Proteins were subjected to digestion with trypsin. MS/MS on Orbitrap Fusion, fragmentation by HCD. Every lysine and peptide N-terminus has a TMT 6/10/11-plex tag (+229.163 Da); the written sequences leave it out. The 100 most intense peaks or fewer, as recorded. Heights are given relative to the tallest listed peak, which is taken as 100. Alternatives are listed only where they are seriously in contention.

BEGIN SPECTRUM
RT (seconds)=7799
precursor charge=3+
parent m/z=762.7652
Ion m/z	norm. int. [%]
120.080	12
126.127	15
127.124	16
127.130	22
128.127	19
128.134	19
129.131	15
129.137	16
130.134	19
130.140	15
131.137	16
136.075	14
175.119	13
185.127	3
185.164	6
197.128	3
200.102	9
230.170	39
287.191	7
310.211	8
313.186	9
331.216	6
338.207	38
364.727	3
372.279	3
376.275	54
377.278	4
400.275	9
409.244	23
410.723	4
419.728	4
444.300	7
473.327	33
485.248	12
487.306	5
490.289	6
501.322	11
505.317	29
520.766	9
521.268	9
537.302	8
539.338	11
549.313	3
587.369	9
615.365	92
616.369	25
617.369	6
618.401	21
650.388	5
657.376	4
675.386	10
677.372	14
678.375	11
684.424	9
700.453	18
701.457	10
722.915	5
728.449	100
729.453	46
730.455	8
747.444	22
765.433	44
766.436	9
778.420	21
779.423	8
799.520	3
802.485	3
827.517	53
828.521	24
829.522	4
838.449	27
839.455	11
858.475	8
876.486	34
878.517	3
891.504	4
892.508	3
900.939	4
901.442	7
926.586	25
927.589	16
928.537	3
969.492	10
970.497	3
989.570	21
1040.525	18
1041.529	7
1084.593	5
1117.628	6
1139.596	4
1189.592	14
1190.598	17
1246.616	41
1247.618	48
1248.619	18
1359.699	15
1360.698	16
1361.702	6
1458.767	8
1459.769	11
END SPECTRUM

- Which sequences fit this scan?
  TVGSTYMAVVGLIPEYK (prob. 0.99)

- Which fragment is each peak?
  615.365 = y9-NH3 2+ | 376.275 = y1 | 765.433 = y4 | 230.170 = tag ion | 838.449 = b6 | 127.130 = tag reporter | 128.127 = tag reporter | 130.134 = tag reporter | 128.134 = tag reporter | 1040.525 = b8 | 131.137 = tag reporter | 129.137 = tag reporter | 127.124 = tag reporter | 129.131 = tag reporter | 126.127 = tag reporter | 130.140 = tag reporter | 136.075 = immonium Y | 839.455 = b6 isotope | 539.338 = y2 | 969.492 = b7 | 675.386 = b5 | 766.436 = y4 isotope | 1041.529 = b8 isotope | 331.216 = b1 | 487.306 = b3 | 1139.596 = b9 | 377.278 = y1 isotope | 657.376 = b5-H2O | 970.497 = b7 isotope | 878.517 = y5

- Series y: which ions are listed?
  y1, y2, y4 and y5.

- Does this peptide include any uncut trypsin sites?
  The peptide contains none.

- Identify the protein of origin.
  Adenylate cyclase 1 (Adcy1, P32870), residues 1016 to 1032.

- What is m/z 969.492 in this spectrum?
  The peak at m/z 969.492 is assigned to b7, which represents the first 7 residues (TVGSTYM), charge 1+.